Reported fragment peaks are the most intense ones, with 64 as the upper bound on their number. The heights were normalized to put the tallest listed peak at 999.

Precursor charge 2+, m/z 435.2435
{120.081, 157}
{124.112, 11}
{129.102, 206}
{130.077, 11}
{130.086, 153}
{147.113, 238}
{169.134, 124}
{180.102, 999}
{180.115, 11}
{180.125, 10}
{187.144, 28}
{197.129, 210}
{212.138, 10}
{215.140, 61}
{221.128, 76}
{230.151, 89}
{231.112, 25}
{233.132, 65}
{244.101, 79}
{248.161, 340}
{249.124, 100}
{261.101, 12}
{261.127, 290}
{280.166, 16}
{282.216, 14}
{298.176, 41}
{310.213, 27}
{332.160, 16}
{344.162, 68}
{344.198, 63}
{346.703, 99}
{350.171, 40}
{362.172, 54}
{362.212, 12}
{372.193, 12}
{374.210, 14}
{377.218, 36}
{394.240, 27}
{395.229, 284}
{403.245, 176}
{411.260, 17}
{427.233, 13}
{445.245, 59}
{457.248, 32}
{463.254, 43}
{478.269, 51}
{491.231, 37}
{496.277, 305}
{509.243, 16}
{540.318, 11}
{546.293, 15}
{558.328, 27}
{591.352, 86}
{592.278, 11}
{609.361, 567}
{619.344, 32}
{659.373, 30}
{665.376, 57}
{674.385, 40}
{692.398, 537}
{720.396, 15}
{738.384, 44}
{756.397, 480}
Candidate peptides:
  IM[Oxidation]LTFTK (confidence 0.99)
Modified residues: oxidation on M2
Elemental formula: C40H68N8O11S
Calculated mass: 868.4728 Da
Precursor mass error: -0.4 ppm
Bond coverage: 6 of 6
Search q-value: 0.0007
Neutral mass: 868.472 Da
Order taken from the database: none
Fragment ions: {"imm F": 120.081, "y(1)-H2O": 129.102, "y(1)-NH3": 130.086, "y(1)": 147.113, "LT-CO internal": 187.144, "b(2)-CH4SO": 197.129, "LT internal": 215.140, "TF-CO internal": 221.128, "y(2)-H2O": 230.151, "TF-H2O internal": 231.112, "a(2)": 233.132, "y(2)": 248.161, "TF internal": 249.124, "b(2)": 261.127, "b(3)-CH4SO": 310.213, "TFT-H2O internal": 332.160, "M[Oxidation]LT-H2O internal": 344.162, "TFT internal": 350.171, "M[Oxidation]LT internal": 362.172, "b(3)": 374.210, "y(3)-H2O": 377.218, "y(3)": 395.229, "precursor-CH4SO 2+": 403.245, "b(4)-CH4SO": 411.260, "b(4)-H2O": 457.248, "LTFT internal": 463.254, "y(4)-H2O": 478.269, "y(4)": 496.277, "M[Oxidation]LTF internal": 509.243, "b(5)-CH4SO": 558.328, "y(5)-H2O": 591.352, "y(5)": 609.361, "b(6)-CH4SO": 659.373, "y(6)-CH4SO": 692.398, "y(6)-H2O": 738.384, "y(6)": 756.397}

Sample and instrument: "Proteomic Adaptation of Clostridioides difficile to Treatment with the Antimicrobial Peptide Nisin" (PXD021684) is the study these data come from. The sample was taken from Clostridioides difficile 630. The study follows the proteome of Clostridioides difficile 630Δerm adapting to a sublethal dose of the antimicrobial peptide nisin. Cultures in three biological replicates were sampled before treatment and 90 and 180 min after nisin addition. Cytosolic and membrane-enriched fractions were analysed separately by gel-based LC-MS/MS. Experimental condition: strain: 630Δerm; genotype: wild type; material: cells; medium: brain heart infusion; treatment: none (control, before nisin); time: 0 min; extract: membrane fraction; method: Q Exactive, top10 DDA. Proteins were subjected to digestion with trypsin. Precursor fragmentation: HCD.